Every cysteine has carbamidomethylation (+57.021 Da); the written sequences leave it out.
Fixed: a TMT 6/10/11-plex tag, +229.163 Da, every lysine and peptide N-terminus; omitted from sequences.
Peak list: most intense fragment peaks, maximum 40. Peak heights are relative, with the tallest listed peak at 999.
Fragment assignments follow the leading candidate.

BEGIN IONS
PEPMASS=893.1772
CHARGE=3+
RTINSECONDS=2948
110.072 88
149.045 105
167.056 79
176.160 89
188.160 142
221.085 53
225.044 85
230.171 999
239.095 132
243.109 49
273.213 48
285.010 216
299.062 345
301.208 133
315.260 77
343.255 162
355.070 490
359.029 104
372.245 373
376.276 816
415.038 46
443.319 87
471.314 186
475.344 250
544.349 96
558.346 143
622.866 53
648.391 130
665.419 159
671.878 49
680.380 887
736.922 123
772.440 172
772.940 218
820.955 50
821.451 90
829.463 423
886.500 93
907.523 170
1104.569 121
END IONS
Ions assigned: whole tag 230.171, internal NQ 243.109, a1 315.260, b1 343.255, y1 376.276, y2 475.344, b6 2+ 558.346, b7 2+ 622.866, y3-NH3 648.391, y3 665.419, b8 2+ 680.380, b9 2+ 736.922, b10 2+ 772.440, b10 2+ 13C 772.940, b11-NH3 2+ 820.955, b11-NH3 2+ 13C 821.451, b11 2+ 829.463, y5 907.523
Interpretation: LTGKQEEDLANINQW[Trp->Kynurenin]VK
Probability correct: 90%
PTMs: oxidation to kynurenine on W15
Intensity explained: 61%
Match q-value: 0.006
From protein: Alpha-2-antiplasmin (Serpinf2, Q61247)
Protein's organism: Mus musculus
Order not shown by the fragments: T2-E6, N13-Q14

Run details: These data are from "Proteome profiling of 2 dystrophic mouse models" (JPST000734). The sample was prepared from Mus musculus. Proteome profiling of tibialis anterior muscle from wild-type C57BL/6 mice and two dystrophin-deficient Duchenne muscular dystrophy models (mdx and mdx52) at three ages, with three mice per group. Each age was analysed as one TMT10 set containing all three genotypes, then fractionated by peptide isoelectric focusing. The sample: strain: C57BL/6 background; material: tibialis anterior muscle; health: mixed: healthy and Duchenne muscular dystrophy models; time: 80 weeks of age; multiplexed genotypes: wild type, mdx, mdx52 (3 mice each); fraction: IEF fraction 67. Cleavage enzyme: trypsin. Data were collected with HCD fragmentation on Q Exactive.